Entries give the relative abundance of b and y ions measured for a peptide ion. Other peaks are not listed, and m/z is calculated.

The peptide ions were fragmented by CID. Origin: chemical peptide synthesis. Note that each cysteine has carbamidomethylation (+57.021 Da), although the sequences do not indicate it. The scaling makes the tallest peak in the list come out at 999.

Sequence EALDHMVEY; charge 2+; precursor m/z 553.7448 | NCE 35
182.081,619 "y1+"; 201.087,20 "b2+"; 311.124,330 "y2+"; 398.687,20 "b7++"
410.192,110 "y3+"; 463.208,320 "b8++"; 489.223,10 "y8++"; 541.233,20 "y4+"
678.292,30 "y5+"; 697.297,50 "b6+"; 793.319,30 "y6+"; 796.366,769 "b7+"
906.403,100 "y7+"; 925.408,999 "b8+"

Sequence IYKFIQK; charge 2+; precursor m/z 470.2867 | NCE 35
147.113,40 "y1+"; 275.171,30 "y2+"; 276.663,10 "b4++"; 277.155,150 "b2+"
332.213,90 "y5++"; 333.205,20 "b5++"; 388.255,70 "y3+"; 397.234,10 "b6++"
405.250,60 "b3+"; 413.745,470 "y6++"; 535.324,370 "y4+"; 552.318,50 "b4+"
663.419,999 "y5+"; 665.402,80 "b5+"; 793.461,120 "b6+"; 826.482,230 "y6+"

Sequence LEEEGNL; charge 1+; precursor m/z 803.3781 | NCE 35
243.134,93 "b2+"; 246.145,21 "y2+"; 303.166,21 "y3+"; 372.177,196 "b3+"
432.209,247 "y4+"; 501.219,433 "b4+"; 558.241,247 "b5+"; 561.251,536 "y5+"
672.284,999 "b6+"; 690.294,124 "y6+"

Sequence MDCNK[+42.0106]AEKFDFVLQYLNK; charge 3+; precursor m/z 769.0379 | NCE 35
247.075,40 "b2+"; 261.156,230 "y2+"; 269.155,20 "y4++"; 333.184,10 "y5++"
346.131,180 "b5++"; 374.240,160 "y3+"; 381.649,40 "b6++"; 389.727,70 "y6++"
407.105,80 "b3+"; 439.261,30 "y7++"; 446.170,30 "b7++"; 510.218,180 "b8++"
512.795,90 "y8++"; 521.148,130 "b4+"; 537.303,559 "y4+"; 570.308,180 "y9++"
583.752,170 "b9++"; 641.266,569 "b10++"; 643.843,90 "y10++"; 665.362,799 "y5+"
691.254,220 "b5+"; 707.890,290 "y11++"; 714.800,380 "b11++"; 762.291,60 "b6+"
778.446,999 "y6+"; 807.930,220 "y13++"; 820.876,280 "b13++"; 877.514,549 "y7+"
884.905,370 "b14++"; 891.333,270 "b7+"; 950.004,190 "y15++"; 966.437,420 "b15++"
1019.428,130 "b8+"; 1022.979,949 "b16++"; 1024.583,490 "y8+"; 1030.020,130 "y16++"
1080.000,250 "b17++"; 1087.533,270 "y17++"; 1139.609,210 "y9+"; 1166.497,60 "b9+"
1281.524,100 "b10+"; 1286.678,50 "y10+"; 1428.592,40 "b11+"; 1527.661,40 "b12+"

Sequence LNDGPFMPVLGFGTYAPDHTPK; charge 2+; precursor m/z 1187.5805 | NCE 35
482.272,20 "y4+"; 644.304,20 "b6+"; 694.352,130 "y6+"; 765.389,90 "y7+"
775.344,90 "b7+"; 800.412,60 "y15++"; 865.932,30 "y16++"; 928.452,40 "y8+"
971.466,40 "b9+"; 987.993,110 "y18++"; 1016.503,809 "y19++"; 1029.500,50 "y9+"
1066.001,40 "b20++"; 1074.017,110 "y20++"; 1084.550,60 "b10+"; 1086.521,180 "y10+"
1131.038,40 "y21++"; 1141.571,30 "b11+"; 1233.590,80 "y11+"; 1288.639,50 "b12+"
1290.611,360 "y12+"; 1403.695,200 "y13+"; 1502.764,30 "y14+"; 1599.817,999 "y15+"
1609.772,40 "b15+"; 1680.809,90 "b16+"; 1730.857,90 "y16+"; 1892.889,30 "b18+"

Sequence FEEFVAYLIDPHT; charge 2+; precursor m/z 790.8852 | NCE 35
257.124,70 "y2+"; 277.118,30 "b2+"; 354.177,400 "y3+"; 406.161,40 "b3+"
469.204,519 "y4+"; 553.229,30 "b4+"; 582.288,210 "y5+"; 588.308,10 "y10++"
652.298,130 "b5+"; 652.830,40 "y11++"; 695.372,330 "y6+"; 717.351,20 "y12++"
723.335,150 "b6+"; 731.356,90 "b12++"; 858.436,280 "y7+"; 886.398,200 "b7+"
929.473,310 "y8+"; 999.482,330 "b8+"; 1028.541,80 "y9+"; 1112.566,999 "b9+"
1175.609,30 "y10+"; 1227.593,220 "b10+"; 1304.652,30 "y11+"

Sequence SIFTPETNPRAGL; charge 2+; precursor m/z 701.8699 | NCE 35
201.123,10 "b2+"; 348.192,60 "b3+"; 449.239,220 "b4+"; 477.754,340 "y9++"
513.314,210 "y5+"; 528.278,190 "y10++"; 546.292,10 "b5+"; 572.293,20 "b10++"
601.812,470 "y11++"; 607.812,20 "b11++"; 627.357,120 "y6+"; 636.323,190 "b12++"
658.354,50 "y12++"; 675.335,50 "b6+"; 728.405,60 "y7+"; 776.383,30 "b7+"
857.448,30 "y8+"; 890.425,70 "b8+"; 954.500,999 "y9+"; 1055.548,170 "y10+"
1143.579,20 "b10+"; 1202.616,50 "y11+"

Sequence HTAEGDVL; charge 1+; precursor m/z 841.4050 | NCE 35
239.114,20 "b2+"; 310.151,30 "b3+"; 439.194,120 "b4+"; 496.215,30 "b5+"
532.261,20 "y5+"; 603.298,140 "y6+"; 611.242,519 "b6+"; 704.346,60 "y7+"
710.310,999 "b7+"

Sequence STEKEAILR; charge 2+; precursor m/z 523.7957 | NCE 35
175.119,120 "y1+"; 189.087,40 "b2+"; 288.203,160 "y2+"; 301.187,30 "y5++"
318.130,40 "b3+"; 323.656,20 "b6++"; 365.235,190 "y6++"; 401.287,130 "y3+"
429.756,160 "y7++"; 436.740,20 "b8++"; 446.225,90 "b4+"; 472.324,539 "y4+"
480.280,160 "y8++"; 575.267,160 "b5+"; 601.367,999 "y5+"; 646.304,100 "b6+"
729.462,420 "y6+"; 759.388,90 "b7+"; 858.504,210 "y7+"; 872.472,90 "b8+"

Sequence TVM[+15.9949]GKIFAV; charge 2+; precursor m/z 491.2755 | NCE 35
189.123,60 "y2+"; 201.123,250 "b2+"; 336.192,30 "y3+"; 348.159,60 "b3+"
391.217,460 "y7++"; 397.217,10 "b7++"; 432.736,340 "b8++"; 440.752,70 "y8++"
449.276,20 "y4+"; 533.275,50 "b5+"; 577.371,10 "y5+"; 634.392,230 "y6+"
646.359,50 "b6+"; 781.428,999 "y7+"; 793.428,150 "b7+"; 864.465,220 "b8+"

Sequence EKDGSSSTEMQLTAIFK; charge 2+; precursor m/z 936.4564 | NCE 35
294.181,292 "y2+"; 373.172,146 "b3+"; 407.265,244 "y3+"; 430.193,24 "b4+"
476.270,49 "y8++"; 478.302,341 "y4+"; 517.225,49 "b5+"; 579.350,439 "y5+"
590.743,49 "b11++"; 591.315,49 "y10++"; 604.257,73 "b6+"; 647.285,97 "b12++"
678.347,49 "y12++"; 691.289,122 "b7+"; 692.434,366 "y6+"; 697.809,122 "b13++"
721.863,49 "y13++"; 733.327,122 "b14++"; 750.374,24 "y14++"; 789.869,171 "b15++"
792.337,122 "b8+"; 807.888,171 "y15++"; 820.493,366 "y7+"; 863.404,146 "b16++"
871.935,999 "y16++"; 921.380,244 "b9+"; 951.533,560 "y8+"; 1052.420,146 "b10+"
1080.576,487 "y9+"; 1180.479,122 "b11+"; 1181.623,682 "y10+"; 1268.656,658 "y11+"
1293.563,195 "b12+"; 1355.688,560 "y12+"; 1394.610,195 "b13+"; 1442.720,195 "y13+"
1465.647,244 "b14+"; 1499.741,487 "y14+"; 1578.732,512 "b15+"; 1614.768,512 "y15+"
1725.800,146 "b16+"